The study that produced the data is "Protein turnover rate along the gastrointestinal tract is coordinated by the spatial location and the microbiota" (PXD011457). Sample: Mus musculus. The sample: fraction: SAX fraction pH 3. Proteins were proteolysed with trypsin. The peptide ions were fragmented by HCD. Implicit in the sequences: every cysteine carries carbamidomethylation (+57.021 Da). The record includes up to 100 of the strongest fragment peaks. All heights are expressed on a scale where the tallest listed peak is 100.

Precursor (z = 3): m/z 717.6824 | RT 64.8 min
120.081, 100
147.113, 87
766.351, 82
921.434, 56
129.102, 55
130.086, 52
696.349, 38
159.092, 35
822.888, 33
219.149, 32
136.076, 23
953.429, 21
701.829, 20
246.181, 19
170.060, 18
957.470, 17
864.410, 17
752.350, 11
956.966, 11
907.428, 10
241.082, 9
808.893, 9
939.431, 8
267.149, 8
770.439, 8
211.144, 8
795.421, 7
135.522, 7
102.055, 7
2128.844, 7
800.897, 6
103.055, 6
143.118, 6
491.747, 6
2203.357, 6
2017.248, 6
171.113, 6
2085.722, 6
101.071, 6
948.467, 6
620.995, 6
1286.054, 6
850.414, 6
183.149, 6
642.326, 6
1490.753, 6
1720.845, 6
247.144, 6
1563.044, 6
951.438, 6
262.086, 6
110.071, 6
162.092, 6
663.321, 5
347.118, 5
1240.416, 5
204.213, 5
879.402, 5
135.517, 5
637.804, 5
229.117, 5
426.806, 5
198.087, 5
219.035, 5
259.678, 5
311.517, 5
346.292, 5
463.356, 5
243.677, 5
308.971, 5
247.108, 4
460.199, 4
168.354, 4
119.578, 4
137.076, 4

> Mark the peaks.
y1 (147.113); y2 (246.181); y10(2+) (663.321); y15(3+) (642.326); b8(2+) (491.747); b10(2+) (637.804); b11(2+) (701.829); b12(2+) (766.351); b13(2+) (822.888); b15(2+) (953.429); y1-18 (129.102); y1-17 (130.086); precursor-64(3+) (696.349); Imm-Q (101.071); Imm-E (102.055); Imm-Y (136.076)

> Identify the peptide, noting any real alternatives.
[-17.0265]-QDMARQLREYQELM[+15.9949]NVK (prob. 0.99)